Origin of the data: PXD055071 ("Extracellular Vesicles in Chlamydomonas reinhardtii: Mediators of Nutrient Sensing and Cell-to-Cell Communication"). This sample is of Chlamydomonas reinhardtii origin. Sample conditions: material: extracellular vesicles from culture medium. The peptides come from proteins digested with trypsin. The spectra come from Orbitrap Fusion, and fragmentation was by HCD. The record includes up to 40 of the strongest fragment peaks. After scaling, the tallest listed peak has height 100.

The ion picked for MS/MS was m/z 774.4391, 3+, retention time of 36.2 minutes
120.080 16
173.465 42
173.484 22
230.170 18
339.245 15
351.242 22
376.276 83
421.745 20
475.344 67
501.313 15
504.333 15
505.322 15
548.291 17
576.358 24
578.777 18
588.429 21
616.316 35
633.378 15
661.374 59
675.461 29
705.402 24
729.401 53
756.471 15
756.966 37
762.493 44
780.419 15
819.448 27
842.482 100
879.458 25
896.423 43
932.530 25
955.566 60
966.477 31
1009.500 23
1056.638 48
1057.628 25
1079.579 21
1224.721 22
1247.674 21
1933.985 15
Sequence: [TMT6plex]-EAADIIILDDNFSSIVK[TMT6plex] (99%)
Chemical formula: C99[13C]8H175N21[15N]2O33
Calculated mass: 2320.2932 Da
Mass error: +1.0 ppm
Cleavages seen: 9 of 16
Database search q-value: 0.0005
Precursor neutral mass: 2320.295 Da
Order not fixed by the main ion series: E1-D4, L8-F12
Annotated peaks: y1 (376.276); y2 (475.344); y3 (588.429); y4 (675.461); y5 (762.493); b4 (616.316); b5 (729.401); b6 (842.482); b7 (955.566); immonium F (120.080); cleaved tag (230.170)